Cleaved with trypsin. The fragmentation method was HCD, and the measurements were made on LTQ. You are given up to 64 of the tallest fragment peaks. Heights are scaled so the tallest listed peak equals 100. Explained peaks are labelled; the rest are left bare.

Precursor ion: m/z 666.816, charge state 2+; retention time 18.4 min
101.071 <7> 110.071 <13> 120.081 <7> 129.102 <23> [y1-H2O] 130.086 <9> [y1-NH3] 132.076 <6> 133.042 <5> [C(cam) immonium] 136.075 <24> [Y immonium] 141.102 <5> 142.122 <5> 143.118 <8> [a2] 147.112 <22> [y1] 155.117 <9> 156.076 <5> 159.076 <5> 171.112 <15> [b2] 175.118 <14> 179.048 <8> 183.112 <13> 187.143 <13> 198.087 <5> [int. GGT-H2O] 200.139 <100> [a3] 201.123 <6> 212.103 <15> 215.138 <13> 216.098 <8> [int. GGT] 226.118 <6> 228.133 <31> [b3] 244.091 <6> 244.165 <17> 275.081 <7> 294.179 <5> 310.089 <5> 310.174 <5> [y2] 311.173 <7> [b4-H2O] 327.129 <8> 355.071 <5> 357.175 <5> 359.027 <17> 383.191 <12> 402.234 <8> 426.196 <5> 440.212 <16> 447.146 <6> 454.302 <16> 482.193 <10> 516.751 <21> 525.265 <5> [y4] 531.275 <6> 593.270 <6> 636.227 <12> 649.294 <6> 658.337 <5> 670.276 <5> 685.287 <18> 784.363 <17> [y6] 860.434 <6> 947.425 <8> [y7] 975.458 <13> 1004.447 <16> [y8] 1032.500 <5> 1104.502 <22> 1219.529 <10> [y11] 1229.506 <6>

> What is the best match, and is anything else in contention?
LGGTGYVC(+57.02)NTYK 99%
Likely interfering peptide: NIEDSEIESAPK/2 at m/z 666.32, with y2 244.165, b3 357.175, y4 402.234, y5 531.275, y8 860.434, y9 975.458, y10 1104.502